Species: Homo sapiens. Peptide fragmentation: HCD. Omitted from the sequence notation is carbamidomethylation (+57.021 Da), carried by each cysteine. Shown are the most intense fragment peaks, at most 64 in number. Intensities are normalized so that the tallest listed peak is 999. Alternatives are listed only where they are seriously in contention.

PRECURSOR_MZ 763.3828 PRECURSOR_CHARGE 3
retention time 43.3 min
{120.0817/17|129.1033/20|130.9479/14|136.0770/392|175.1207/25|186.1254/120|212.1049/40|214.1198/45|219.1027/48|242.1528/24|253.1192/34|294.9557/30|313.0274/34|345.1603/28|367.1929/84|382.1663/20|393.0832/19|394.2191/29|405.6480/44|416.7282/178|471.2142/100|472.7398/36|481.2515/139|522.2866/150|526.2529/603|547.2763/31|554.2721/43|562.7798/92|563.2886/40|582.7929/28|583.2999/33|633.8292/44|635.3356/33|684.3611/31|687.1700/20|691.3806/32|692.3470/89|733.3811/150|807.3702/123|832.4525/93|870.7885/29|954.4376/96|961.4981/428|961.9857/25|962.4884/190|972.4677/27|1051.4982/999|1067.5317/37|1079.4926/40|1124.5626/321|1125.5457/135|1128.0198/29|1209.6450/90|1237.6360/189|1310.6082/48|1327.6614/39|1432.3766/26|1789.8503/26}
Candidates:
1. RGPPNPNVEYIPFDEMKER - 0.99
Mods: none | Chemical formula: C101H154N28O31S | Matched intensity: 80% | Bonds covered: 11 of 18 | Taxon: Homo sapiens | Neutral mass: 2287.127 Da | Residues whose order the peaks leave open: R1-N5, P6-N7, M16-E18
Explained peaks:
y8+	1051.4982
y8++	526.2529
b9+	961.4981
Imm-Y	136.0770
b10+	1124.5626
b11+	1237.6360
b8++	416.7282
b5+	522.2866
b7+	733.3811
b9++	481.2515
y6+	807.3702
int. NV-CO	186.1254
y7+	954.4376
b8+	832.4525
b10++	562.7798
a11+	1209.6450
y5+	692.3470
b7++	367.1929
y10-NH3+	1310.6082
int. NV	214.1198
b10-NH3++	554.2721
y4+	563.2886
int. PN	212.1049
y10+	1327.6614
b9-NH3++	472.7398
y9++ 13C	583.2999
y9++	582.7929
y1+	175.1207
Imm-F	120.0817